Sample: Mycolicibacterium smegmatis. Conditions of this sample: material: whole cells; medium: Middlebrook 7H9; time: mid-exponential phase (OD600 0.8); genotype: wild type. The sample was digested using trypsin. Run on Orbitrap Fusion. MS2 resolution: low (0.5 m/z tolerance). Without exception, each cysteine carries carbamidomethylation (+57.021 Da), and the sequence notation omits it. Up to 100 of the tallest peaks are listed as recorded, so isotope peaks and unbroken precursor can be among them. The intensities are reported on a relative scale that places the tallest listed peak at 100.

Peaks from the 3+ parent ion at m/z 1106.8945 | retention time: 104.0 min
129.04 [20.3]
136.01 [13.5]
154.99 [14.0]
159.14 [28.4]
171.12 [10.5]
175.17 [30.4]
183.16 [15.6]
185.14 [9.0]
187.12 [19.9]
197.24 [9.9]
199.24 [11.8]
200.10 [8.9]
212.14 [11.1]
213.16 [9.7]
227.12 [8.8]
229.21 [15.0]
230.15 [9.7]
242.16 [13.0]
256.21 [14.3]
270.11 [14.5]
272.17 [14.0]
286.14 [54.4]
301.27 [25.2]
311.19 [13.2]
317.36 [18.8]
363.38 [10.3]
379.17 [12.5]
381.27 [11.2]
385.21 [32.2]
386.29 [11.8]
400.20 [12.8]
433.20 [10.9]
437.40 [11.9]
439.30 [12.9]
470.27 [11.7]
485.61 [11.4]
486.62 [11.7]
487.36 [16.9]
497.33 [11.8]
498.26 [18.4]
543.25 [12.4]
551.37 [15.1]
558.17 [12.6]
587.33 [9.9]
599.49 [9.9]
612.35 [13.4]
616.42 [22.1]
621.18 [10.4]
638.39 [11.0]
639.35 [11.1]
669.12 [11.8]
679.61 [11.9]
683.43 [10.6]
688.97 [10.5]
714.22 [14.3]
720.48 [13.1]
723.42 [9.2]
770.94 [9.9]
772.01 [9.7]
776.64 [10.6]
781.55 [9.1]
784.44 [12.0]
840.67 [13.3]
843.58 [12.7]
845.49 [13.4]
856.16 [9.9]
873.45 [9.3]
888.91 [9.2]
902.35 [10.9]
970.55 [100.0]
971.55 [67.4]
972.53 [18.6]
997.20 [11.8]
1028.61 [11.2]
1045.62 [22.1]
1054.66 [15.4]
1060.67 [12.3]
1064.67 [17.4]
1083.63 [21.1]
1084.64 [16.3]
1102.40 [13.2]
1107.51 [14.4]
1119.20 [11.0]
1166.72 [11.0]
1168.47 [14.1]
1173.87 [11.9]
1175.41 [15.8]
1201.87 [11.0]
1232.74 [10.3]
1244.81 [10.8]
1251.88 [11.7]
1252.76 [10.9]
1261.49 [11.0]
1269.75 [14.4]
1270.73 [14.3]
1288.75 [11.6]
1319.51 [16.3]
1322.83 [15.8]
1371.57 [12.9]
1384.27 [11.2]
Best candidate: DAVVLNAAGAM[Oxidation]VAHAGLASDAQWLPAWEAGLAR
How sure: 0.90
PTMs: oxidation on M11; Elemental formula: C147H228N42O44S; Precursor error: +0.0 ppm; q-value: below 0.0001; Source protein: Anthranilate phosphoribosyltransferase (trpD, A0R048); Species: Mycolicibacterium smegmatis; Order not shown by the fragments: D1-A2, A8-A13, A15-Q22, A26-W27, A29-A32
Peak identities: [(159.14, "Imm-W"), (175.17, "y1"), (187.12, "b2"), (229.21, "y2-NH3"), (286.14, "b3"), (385.21, "b4"), (386.29, "b4 iso1"), (437.40, "y8²⁺"), (487.36, "y5"), (498.26, "b5"), (612.35, "b6"), (616.42, "y6"), (669.12, "b14²⁺"), (683.43, "b7"), (784.44, "y7-H2O"), (873.45, "y8"), (970.55, "y9"), (971.55, "y9 iso1"), (1060.67, "y20²⁺"), (1083.63, "y10"), (1084.64, "y10 iso1"), (1175.41, "b24²⁺"), (1269.75, "y11"), (1270.73, "y11 iso1")]